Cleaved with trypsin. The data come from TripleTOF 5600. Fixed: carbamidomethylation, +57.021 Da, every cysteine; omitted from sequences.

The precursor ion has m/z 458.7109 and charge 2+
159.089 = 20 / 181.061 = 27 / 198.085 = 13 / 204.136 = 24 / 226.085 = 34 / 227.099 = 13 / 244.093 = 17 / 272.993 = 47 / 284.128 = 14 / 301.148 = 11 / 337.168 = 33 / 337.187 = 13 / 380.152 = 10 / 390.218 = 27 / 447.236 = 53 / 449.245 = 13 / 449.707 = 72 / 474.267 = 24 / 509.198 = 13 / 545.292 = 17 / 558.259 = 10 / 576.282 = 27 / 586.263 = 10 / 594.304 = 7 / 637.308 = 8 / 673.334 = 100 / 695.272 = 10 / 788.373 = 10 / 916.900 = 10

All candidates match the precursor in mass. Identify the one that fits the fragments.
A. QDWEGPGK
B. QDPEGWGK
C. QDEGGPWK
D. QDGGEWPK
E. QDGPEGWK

Choice B (QDPEGWGK). Matching b and y ions: 4 for A, 7 for B, 3 for C, 3 for D and 4 for E.

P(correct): 99%
Fragment annotation: imm. W 159.09 | y2 204.14 | b2-H2O 226.09 | b2 244.09 | int(PEG) 284.13 | y6++ 337.17 | y3 390.22 | y4 447.24 | precursor-H2O++ 449.71 | b5-H2O 509.20 | y5 576.28 | y6 673.33 | b6-H2O 695.27